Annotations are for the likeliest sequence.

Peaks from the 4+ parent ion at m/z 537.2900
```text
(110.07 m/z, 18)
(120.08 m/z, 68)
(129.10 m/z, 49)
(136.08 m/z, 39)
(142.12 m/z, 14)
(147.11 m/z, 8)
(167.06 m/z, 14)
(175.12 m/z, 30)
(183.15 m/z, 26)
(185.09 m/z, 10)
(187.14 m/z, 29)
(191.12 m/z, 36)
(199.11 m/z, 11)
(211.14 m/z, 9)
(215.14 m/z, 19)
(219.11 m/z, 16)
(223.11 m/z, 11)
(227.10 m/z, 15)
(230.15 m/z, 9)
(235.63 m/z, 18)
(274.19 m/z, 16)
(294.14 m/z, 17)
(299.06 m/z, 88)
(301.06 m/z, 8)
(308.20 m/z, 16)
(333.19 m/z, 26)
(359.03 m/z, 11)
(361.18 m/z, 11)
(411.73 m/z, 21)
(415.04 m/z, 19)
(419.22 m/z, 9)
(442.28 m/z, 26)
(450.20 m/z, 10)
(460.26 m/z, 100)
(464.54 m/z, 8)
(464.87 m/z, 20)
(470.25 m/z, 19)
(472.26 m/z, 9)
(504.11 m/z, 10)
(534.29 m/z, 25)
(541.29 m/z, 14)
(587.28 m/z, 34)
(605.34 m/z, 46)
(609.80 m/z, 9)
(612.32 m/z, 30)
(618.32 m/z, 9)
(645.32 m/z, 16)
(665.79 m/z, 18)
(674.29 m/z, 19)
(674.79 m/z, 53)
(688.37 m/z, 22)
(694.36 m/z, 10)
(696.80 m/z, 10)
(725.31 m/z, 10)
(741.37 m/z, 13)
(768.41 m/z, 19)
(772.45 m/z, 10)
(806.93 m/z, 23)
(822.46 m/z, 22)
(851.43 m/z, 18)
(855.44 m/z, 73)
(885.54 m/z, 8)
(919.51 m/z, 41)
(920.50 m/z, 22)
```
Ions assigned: [(175.12, "y1 +R"), (333.19, "y3 +AS"), (470.25, "y4 +H"), (235.63, "y4++"), (541.29, "y5 +A"), (612.32, "y6 +A"), (822.46, "y8 +PI"), (411.73, "y8++"), (919.51, "y9 +P"), (460.26, "y9++"), (806.93, "y15++"), (308.20, "b3 +PPL"), (534.29, "b5 +PE"), (688.37, "b7 +PG"), (851.43, "b8 +Y"), (694.36, "internal-PGYFTK"), (110.07, "imm H"), (120.08, "imm F"), (136.08, "imm Y")]
Possible identities:
* PPLPEPGYFTKPPIAAHASR (prob. 0.99)
Modifications: none
Chemical formula: C101H152N26O26
Theoretical neutral mass: 2145.1371 Da
Matched intensity: 38%
Backbone bonds with an ion: 11 of 19
Protein match: E3 SUMO-protein ligase RanBP2 (RANBP2, P49792)
Protein positions: 973-992
Neutral mass: 2145.131 Da
Order taken from the database: P1-L3, P4-E5, P6-G7, F9-K11, P13-I14, A18-S19

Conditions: organism=Homo sapiens. Ion dissociation was performed by HCD.